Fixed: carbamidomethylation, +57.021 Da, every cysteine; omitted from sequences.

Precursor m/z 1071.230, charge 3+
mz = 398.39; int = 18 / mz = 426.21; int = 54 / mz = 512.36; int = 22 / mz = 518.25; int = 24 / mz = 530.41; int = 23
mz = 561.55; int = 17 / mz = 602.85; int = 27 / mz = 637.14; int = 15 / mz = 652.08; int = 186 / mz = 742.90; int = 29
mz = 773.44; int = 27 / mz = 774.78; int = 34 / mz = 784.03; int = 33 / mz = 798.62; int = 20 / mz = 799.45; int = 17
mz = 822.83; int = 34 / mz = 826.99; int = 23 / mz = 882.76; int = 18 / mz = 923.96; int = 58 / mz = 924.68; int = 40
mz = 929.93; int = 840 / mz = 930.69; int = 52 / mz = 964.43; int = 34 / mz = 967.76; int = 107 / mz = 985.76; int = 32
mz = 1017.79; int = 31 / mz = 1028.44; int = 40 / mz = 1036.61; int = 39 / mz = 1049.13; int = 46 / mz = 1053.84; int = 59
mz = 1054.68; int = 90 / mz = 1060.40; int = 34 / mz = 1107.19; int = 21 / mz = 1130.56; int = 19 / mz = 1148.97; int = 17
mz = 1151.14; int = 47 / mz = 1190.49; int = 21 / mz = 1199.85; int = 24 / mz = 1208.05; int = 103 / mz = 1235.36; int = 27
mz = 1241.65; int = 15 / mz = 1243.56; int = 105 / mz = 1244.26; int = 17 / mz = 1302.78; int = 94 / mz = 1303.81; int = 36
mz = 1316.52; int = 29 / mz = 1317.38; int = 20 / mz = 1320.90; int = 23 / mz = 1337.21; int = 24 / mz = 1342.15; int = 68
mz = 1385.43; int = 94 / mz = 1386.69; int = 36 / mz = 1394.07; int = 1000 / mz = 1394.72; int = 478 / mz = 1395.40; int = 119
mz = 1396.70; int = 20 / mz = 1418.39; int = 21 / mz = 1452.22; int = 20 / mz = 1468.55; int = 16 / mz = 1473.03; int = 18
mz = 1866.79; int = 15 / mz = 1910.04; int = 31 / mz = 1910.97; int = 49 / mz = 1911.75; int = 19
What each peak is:
530.41  y_5+
1302.78  y_13+
652.08  y_13++
1107.19  y_23++
1208.05  y_25++ +NS
1243.56  y_26++ +A
1394.07  y_29++ +PGF
929.93  y_29+++
426.21  b_5+
1910.04  b_21+
512.36  y_5-H2O+
1394.72  b_16-H2O+
1395.40  b_16-NH3+
1303.81  y_13+ isotope
Peptide candidates:
#1 (+26.02)-AGSALPGFANSPAGSTSVVLVPPAHGTLVPDGNK, probability 0.35
Neutral mass: 3210.668 Da

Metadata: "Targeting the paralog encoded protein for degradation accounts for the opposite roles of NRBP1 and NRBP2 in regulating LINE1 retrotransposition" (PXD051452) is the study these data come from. This sample is of Homo sapiens origin. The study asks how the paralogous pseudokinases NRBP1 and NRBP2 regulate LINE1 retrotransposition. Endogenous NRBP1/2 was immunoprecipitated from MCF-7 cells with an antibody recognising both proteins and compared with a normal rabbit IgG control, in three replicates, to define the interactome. Experimental condition: strain: MCF-7; material: cells; extract: immunoprecipitate, in-gel trypsin digest. Proteins were proteolysed with trypsin. Low-resolution MS/MS; allow 0.5 m/z on fragment masses.